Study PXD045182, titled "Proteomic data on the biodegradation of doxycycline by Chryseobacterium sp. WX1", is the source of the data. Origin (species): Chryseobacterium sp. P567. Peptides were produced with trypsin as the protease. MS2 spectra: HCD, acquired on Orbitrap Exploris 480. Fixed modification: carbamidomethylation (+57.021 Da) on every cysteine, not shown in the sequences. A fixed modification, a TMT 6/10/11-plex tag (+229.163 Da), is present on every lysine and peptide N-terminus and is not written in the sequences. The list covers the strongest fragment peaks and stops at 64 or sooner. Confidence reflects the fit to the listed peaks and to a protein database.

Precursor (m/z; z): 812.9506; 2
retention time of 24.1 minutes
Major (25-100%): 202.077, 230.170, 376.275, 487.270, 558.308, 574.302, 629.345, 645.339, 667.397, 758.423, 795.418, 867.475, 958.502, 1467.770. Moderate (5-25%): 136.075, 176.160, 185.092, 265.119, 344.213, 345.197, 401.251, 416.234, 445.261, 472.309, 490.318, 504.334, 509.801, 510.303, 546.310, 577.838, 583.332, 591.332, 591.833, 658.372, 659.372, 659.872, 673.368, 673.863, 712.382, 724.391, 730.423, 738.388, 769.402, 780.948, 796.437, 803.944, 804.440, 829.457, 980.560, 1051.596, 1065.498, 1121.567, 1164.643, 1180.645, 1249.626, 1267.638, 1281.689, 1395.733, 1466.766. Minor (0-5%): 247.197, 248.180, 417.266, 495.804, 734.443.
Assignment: NTEAIAEYQK
P(correct): 65%
Other candidates: NTEALAEYQK 35%
I/L variants: identical fragment masses.
Precursor neutral mass: 1623.887 Da
Peaks accounted for for the first candidate: [(376.275, "y1"), (504.334, "y2"), (667.397, "y3"), (796.437, "y4"), (867.475, "y5"), (980.560, "y6"), (1051.596, "y7"), (1180.645, "y8"), (1281.689, "y9"), (344.213, "b1"), (445.261, "b2"), (574.302, "b3"), (645.339, "b4"), (758.423, "b5"), (829.457, "b6"), (958.502, "b7"), (1121.567, "b8"), (1249.626, "b9"), (417.266, "a2"), (546.310, "a3"), (803.944, "parent-H2O^2+"), (804.440, "parent-NH3^2+"), (136.075, "Y immonium"), (230.170, "tag ion")]